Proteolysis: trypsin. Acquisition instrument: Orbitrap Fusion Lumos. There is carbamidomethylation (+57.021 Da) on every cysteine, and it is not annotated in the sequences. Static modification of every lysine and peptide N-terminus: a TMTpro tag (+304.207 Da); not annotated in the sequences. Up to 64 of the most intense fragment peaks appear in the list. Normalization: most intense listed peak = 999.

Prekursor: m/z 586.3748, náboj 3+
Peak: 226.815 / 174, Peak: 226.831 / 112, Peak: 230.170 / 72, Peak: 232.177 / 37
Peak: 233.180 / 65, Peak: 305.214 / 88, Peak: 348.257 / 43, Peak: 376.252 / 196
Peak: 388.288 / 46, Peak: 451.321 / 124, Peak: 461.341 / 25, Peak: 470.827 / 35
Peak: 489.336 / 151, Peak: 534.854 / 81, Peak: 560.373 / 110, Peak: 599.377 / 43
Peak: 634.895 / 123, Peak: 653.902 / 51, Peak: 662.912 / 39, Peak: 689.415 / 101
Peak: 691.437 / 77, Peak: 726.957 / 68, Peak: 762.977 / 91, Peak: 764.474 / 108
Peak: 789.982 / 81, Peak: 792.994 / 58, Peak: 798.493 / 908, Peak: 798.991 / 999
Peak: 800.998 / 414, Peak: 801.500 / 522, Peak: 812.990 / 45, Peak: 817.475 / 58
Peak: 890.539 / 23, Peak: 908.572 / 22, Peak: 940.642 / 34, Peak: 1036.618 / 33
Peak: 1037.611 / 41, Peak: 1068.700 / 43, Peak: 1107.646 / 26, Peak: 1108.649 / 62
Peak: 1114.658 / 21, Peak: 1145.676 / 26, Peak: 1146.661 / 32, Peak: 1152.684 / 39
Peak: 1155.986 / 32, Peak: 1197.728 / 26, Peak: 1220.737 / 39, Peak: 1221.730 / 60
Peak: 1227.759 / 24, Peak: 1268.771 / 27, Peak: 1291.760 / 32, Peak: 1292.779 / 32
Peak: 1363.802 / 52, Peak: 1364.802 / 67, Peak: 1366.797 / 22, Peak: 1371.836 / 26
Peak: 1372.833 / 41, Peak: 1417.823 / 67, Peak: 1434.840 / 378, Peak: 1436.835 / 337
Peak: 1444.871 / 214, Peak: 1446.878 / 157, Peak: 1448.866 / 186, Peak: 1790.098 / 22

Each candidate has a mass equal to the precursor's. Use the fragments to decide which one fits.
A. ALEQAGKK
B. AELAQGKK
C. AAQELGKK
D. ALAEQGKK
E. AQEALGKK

D, sequence ALAEQGKK. Totals of matched b and y ions: 10 for A, 10 for B, 7 for C, 15 for D and 7 for E.

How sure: 99%
Ion assignments:
* 451.321 = y1
* 940.642 = y3
* 470.827 = y3^2
* 1068.700 = y4
* 534.854 = y4^2
* 599.377 = y5^2
* 1268.771 = y6
* 634.895 = y6^2
* 691.437 = y7^2
* 376.252 = b1
* 489.336 = b2
* 560.373 = b3
* 689.415 = b4
* 817.475 = b5
* 653.902 = b7^2
* 348.257 = a1
* 461.341 = a2
* 305.214 = whole tag